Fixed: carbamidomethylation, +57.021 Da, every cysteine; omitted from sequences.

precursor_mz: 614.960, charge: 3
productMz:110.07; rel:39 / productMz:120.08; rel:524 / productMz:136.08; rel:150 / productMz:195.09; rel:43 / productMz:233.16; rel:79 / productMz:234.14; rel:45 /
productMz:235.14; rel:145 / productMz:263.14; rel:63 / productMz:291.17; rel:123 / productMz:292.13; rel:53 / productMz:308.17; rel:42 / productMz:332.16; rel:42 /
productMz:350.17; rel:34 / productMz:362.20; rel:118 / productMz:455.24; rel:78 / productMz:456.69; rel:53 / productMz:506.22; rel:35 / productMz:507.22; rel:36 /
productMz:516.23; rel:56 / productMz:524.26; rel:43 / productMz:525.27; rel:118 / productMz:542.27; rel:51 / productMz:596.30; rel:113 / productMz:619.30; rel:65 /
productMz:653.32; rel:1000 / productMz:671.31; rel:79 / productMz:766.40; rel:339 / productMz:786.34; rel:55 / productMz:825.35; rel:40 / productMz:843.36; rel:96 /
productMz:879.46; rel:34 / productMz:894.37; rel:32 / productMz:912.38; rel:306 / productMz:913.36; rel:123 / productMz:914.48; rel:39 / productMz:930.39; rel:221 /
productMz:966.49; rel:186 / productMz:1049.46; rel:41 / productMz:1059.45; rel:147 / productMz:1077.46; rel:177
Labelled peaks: y2 +SK at 234.14 | y3 +G at 291.17 | y4 +A at 362.20 | y5 +Y at 525.27 | y5 2+ at 263.14 | y6 +A at 596.30 | y7 +G at 653.32 | y8 +I at 766.40 | b2 +HG at 195.09 | b3 +L at 308.17 | b4 +F at 455.24 | b5 +S at 542.27 | b6 +E at 671.31 | b7 +D at 786.34 | b8 +G at 843.36 | b9 +S at 930.39 | b10 +F at 1077.46 | b5-H2O at 524.26 | b8-H2O at 825.35 | b9-H2O at 912.38 | b9-H2O 2+ at 456.69 | b10-H2O at 1059.45 | a10 at 1049.46 | internal GSF at 292.13 | immonium H at 110.07 | immonium F at 120.08 | immonium Y at 136.08
Putative peptide: HGLFSEDGSFIGAYAGSK, very strong
PTMs: none
Formula: C83H119N21O27
Monoisotopic mass: 1841.8584 Da
Explained intensity: 82%
From protein: Neural cell adhesion molecule L1-like protein (CHL1, O00533)
Protein positions: 1172-1189
Taxon: Homo sapiens

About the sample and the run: Organism: Homo sapiens. Dissociation method: HCD.